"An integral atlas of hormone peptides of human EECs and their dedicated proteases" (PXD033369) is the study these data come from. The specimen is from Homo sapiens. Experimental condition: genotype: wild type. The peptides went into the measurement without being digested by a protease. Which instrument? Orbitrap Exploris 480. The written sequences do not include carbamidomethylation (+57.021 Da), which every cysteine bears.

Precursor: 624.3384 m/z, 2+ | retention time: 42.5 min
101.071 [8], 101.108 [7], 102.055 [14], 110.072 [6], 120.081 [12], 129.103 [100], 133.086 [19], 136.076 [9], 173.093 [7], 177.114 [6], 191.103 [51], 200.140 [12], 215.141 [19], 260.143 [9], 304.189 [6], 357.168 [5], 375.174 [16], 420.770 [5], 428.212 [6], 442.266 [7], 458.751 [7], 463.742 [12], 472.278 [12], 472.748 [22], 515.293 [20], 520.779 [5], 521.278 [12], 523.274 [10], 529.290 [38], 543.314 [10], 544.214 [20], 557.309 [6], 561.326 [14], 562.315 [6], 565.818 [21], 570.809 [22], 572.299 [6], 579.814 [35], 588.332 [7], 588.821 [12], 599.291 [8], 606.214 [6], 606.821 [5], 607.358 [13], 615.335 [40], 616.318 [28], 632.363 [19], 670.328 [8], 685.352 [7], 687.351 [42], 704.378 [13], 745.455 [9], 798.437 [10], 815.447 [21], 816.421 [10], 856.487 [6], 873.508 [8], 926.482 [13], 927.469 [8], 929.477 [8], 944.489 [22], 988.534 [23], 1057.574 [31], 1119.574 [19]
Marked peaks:
ion	m/z
y2 +TA	191.103
y3 +L	304.189
y5 +KE	561.326
y6 +A	632.363
y7 +L	745.455
y8 +Q	873.508
y9 +D	988.534
y10 +M	1119.574
b2 +KM	260.143
b3 +D	375.174
b5 +QL	616.318
b6 +A	687.351
b7 +K	815.447
b8 +E	944.489
b8^2	472.748
b9 +L	1057.574
b9^2	529.290
b10^2 +T	579.814
y2-H2O	173.093
y5-H2O	543.314
y8-NH3	856.487
b5-NH3	599.291
b6-NH3	670.328
b8-H2O	926.482
b8-NH3	927.469
b8-H2O^2	463.742
b9-NH3^2	520.779
b10-H2O^2	570.809
a1	101.108
prec-H2O^2	615.335
int(AK)	200.140
int(LT)	215.141
int(DQLA)	428.212
int(LAKE)	442.266
int(KELT)	472.278
Q immonium	101.071
E immonium	102.055
Proposed peptides:
- KMDQLAKELTA: firm, 99%
Mods: none | Chemical formula: C53H94N14O18S | Intensity explained: 64% | Bonds covered: 10 of 10 | Source protein: Chromogranin-A (CHGA, P10645) | Taxon: Homo sapiens | Residues the ladder does not order: none